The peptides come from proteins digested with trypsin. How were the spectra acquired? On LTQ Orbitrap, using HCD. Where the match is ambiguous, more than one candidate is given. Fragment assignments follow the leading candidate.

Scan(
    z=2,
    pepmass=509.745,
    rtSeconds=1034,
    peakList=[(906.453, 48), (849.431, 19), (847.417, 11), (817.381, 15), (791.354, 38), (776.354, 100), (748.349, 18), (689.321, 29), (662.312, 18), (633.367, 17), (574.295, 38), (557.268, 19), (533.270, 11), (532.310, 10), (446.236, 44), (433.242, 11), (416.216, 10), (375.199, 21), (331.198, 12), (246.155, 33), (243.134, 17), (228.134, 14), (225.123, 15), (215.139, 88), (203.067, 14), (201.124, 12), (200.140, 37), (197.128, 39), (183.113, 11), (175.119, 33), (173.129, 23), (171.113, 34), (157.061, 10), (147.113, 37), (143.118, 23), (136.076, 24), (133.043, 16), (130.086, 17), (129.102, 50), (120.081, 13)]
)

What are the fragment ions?
175.119 = y1 +R, 246.155 = y2 +A, 375.199 = y3 +E, 446.236 = y4 +A, 574.295 = y5 +Q, 689.321 = y6 +D, 776.354 = y7 +S, 243.134 = b2 +EL, 557.268 = y5-NH3, 225.123 = b2-H2O, 215.139 = a2, 173.129 = int LS-CO, 183.113 = int LS-H2O, 201.124 = int LS, 203.067 = int SD

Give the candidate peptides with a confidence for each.
  ELSDQAEAR (prob. 0.99)

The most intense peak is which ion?
The peak at m/z 776.354 is assigned to y7, which represents the last 7 residues (SDQAEAR), charge 1+.

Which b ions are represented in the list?
b2.

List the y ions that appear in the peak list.
y1, y2, y3, y4, y5, y6 and y7.